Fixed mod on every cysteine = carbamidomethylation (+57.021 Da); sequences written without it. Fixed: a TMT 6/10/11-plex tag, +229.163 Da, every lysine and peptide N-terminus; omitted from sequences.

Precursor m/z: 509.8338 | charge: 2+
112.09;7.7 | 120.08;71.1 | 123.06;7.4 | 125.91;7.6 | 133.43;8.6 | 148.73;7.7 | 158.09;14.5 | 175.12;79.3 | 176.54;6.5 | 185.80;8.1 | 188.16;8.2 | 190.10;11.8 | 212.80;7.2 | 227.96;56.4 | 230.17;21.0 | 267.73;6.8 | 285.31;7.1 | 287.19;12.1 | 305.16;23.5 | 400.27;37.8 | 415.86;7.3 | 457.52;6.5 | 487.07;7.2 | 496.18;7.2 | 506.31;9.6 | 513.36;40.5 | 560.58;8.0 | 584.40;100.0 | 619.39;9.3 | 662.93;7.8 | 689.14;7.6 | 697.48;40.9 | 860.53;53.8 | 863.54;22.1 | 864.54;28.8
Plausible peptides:
1. GLIALFR: 99%
Theoretical neutral mass: 1017.6538 Da | Explained intensity: 61% | Cleavages seen: 6 of 6 | Species: Drosophila melanogaster | Residues the ladder does not order: none
Peak labels:
ion	m/z
b(4)+	584.40
y(1)+	175.12
F immonium	120.08
b(5)+	697.48
b(3)+	513.36
b(2)+	400.27
y(2)-NH3+	305.16
cleaved tag	230.17
y(1)-NH3+	158.09
b(1)+	287.19
y(4)+	506.31
y(5)+	619.39
R-NH3 immonium	112.09

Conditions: Organism of origin: Drosophila melanogaster. Sample conditions: material: embryos; time: 18-24 h after egg laying; extract: anti-HA immunoprecipitation; mixed conditions: BRWD3-HA IP and Oregon-R control IP, 3 replicates each. Digestion enzyme: trypsin. MS instrument: Orbitrap Fusion | fragmentation: HCD.